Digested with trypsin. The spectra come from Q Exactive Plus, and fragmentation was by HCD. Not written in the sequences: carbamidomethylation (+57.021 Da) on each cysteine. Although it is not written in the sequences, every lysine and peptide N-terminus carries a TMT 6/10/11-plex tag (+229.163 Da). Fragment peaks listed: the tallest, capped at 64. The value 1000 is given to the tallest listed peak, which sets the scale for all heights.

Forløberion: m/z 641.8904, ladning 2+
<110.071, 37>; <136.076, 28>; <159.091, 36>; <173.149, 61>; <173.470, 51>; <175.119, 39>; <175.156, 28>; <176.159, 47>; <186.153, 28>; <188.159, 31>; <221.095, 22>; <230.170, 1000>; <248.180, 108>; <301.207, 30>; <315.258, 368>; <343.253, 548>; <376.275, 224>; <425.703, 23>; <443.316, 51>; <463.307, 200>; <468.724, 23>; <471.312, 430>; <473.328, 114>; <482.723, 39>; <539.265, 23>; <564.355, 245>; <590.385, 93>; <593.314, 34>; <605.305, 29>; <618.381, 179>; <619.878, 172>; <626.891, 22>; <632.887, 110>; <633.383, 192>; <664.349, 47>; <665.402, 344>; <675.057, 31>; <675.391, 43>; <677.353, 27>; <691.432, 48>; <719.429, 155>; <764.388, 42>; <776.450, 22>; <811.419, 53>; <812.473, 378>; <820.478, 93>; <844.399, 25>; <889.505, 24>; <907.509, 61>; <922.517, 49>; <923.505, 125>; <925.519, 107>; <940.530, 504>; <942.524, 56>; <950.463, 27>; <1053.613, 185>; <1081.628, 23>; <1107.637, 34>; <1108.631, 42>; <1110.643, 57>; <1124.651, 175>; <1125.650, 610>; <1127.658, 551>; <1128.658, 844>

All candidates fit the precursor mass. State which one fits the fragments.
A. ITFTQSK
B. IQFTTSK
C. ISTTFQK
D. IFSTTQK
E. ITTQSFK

B fits best.

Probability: 0.99
Explained peaks:
230.17	intact tag
315.26	a1
343.25	b1
376.28	y1
443.32	a2
463.31	y2
471.31	b2
564.36	y3
590.39	a3
618.38	b3
632.89	parent-H2O++
633.38	parent-NH3++
665.40	y4
691.43	a4
719.43	b4
812.47	y5
820.48	b5
889.51	b6-H2O
907.51	b6
922.52	y6-H2O
923.51	y6-NH3
940.53	y6